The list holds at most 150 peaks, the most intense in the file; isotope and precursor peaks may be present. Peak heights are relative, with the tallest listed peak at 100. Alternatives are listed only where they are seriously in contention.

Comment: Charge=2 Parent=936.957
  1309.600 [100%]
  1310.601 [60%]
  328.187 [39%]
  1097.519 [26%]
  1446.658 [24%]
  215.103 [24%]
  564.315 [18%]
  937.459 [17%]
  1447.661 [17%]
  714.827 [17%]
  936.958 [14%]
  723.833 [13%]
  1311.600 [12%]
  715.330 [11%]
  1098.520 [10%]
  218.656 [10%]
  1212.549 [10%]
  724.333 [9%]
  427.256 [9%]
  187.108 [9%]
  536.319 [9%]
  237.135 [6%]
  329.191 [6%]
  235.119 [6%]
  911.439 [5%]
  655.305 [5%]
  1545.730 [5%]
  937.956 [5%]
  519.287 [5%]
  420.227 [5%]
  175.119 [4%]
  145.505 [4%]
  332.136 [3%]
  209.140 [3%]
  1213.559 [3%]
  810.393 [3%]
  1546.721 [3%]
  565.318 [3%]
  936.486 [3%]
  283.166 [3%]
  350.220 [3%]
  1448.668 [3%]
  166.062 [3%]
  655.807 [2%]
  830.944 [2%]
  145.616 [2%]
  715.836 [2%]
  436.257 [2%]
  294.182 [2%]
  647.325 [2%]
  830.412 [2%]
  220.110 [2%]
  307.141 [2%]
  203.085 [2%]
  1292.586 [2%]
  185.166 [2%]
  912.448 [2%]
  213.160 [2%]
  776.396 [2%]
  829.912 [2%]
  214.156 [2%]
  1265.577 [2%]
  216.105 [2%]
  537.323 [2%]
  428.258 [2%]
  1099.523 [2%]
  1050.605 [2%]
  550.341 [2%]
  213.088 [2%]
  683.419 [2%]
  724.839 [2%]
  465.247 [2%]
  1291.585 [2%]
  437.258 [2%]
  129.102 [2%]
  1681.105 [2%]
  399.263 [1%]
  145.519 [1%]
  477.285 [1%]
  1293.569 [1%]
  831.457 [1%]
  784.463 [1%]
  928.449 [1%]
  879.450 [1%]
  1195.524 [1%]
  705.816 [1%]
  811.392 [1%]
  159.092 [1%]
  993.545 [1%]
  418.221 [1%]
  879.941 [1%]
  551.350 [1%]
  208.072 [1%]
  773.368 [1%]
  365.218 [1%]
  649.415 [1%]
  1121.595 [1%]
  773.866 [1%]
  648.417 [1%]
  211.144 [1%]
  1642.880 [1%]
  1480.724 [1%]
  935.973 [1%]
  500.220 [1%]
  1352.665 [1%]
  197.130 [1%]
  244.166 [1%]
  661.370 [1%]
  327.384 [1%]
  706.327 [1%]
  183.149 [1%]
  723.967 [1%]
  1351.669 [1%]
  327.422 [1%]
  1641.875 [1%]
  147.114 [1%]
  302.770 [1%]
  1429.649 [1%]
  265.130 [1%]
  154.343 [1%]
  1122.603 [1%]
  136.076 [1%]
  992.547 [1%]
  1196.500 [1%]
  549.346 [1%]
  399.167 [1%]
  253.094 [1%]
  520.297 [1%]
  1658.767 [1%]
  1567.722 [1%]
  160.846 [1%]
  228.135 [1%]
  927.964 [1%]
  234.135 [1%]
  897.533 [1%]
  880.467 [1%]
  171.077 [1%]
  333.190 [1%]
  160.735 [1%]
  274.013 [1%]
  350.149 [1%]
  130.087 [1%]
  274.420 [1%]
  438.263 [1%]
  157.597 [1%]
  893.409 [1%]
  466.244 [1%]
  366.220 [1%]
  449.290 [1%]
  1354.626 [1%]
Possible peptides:
1) DVLVHPDWTYQTGWR: 99%
Modified residues: none; Intensity explained: 84%; Bond coverage: 12 of 14; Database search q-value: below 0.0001; Measured neutral mass: 1871.899 Da; Order not shown by the fragments: Q11-T12, G13-W14
Peak annotations:
mz,ion
136.08,Imm-Y
159.09,Imm-W
175.12,y1
185.17,VL-CO internal
187.11,a2
209.14,VH-CO internal
213.09,PD internal
213.16,VL internal
215.10,b2
216.11,b2+i
235.12,HP internal
237.14,VH internal
328.19,b3
329.19,b3+i
350.15,HPD internal
350.22,LVH internal
399.17,PDW internal
399.26,a4
418.22,y3
427.26,b4
428.26,b4+i
449.29,VLVH internal
536.32,a5
537.32,a5+i
564.32,b5
565.32,b5+i
647.33,y5
655.31,y10(2+)
655.81,y10(2+)+i
661.37,b6
714.83,y11-H2O(2+)
715.33,y11-H2O(2+)+i
715.84,y11-H2O(2+)+2i
723.83,y11(2+)
724.33,y11(2+)+i
724.84,y11(2+)+2i
773.37,y12(2+)
773.87,y12(2+)+i
776.40,b7
810.39,y6
811.39,y6+i
829.91,y13(2+)
830.41,y13(2+)+i
879.45,y14(2+)
911.44,y7
912.45,y7+i
928.45,p-NH3(2+)
936.96,p(2+)
937.46,p(2+)+i
937.96,p(2+)+2i
1097.52,y8
1098.52,y8+i
1099.52,y8+2i
1195.52,y9-NH3
1212.55,y9
1213.56,y9+i
1291.59,y10-H2O
1292.59,y10-H2O+i
1309.60,y10
1310.60,y10+i
1311.60,y10+2i
1446.66,y11
1447.66,y11+i
1448.67,y11+2i
1545.73,y12
1546.72,y12+i

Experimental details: Organism of origin: Drosophila melanogaster. Experimental condition: material: flight muscle. Digestion was done with trypsin. Fragmentation: HCD; instrument: Q Exactive HF.